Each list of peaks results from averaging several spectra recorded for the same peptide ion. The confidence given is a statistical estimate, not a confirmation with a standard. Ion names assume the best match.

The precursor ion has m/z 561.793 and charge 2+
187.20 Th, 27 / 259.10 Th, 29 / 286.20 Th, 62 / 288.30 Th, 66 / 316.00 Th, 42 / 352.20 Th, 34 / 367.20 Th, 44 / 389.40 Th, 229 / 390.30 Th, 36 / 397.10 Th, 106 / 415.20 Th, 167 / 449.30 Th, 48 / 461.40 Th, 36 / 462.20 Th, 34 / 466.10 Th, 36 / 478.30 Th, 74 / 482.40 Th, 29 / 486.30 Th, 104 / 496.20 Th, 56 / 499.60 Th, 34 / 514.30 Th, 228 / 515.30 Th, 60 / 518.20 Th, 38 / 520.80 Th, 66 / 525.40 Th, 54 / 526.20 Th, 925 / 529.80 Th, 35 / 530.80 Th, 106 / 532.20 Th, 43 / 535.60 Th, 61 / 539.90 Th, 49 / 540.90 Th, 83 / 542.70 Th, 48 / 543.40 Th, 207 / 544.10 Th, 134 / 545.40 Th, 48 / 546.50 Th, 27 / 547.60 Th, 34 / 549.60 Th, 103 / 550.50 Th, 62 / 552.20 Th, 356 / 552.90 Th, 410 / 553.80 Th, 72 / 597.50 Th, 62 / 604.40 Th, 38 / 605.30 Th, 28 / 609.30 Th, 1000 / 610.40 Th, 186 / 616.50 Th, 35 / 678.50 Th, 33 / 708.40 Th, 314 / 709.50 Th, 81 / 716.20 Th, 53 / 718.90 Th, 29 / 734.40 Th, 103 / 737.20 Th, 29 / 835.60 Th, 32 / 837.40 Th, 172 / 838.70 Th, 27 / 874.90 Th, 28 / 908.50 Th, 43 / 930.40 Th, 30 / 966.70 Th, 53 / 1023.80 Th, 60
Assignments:
y2+: 288.30
y3+: 389.40
y4+: 552.20
y5+: 609.30
y6+: 708.40
y7+: 837.40
b3+: 286.20
b4+: 415.20
b5+: 514.30
b7+: 734.40
b4-H2O+: 397.10
b5-H2O+: 496.20
b9-H2O+: 930.40
a5+: 486.30
precursor-H2O++: 552.90
y3+ isotope: 390.30
b5+ isotope: 515.30
y5+ isotope: 610.40
y6+ isotope: 709.50
Proposed peptide: VGEEVGYTIR
Assignment confidence: 99%
Lower-ranked matches: none found
Mods: none
Formula: C49H79N13O17
Calculated mass: 1121.5717 Da
Share of listed intensity explained: 54%
Protein: Pre-mRNA-splicing factor ATP-dependent RNA helicase prp22 (prp22, O42643)
Location: 584-593
Species: Schizosaccharomyces pombe

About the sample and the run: Organism: Schizosaccharomyces pombe. Fragmentation was carried out by CID. Fragment m/z values are accurate only to about 0.5.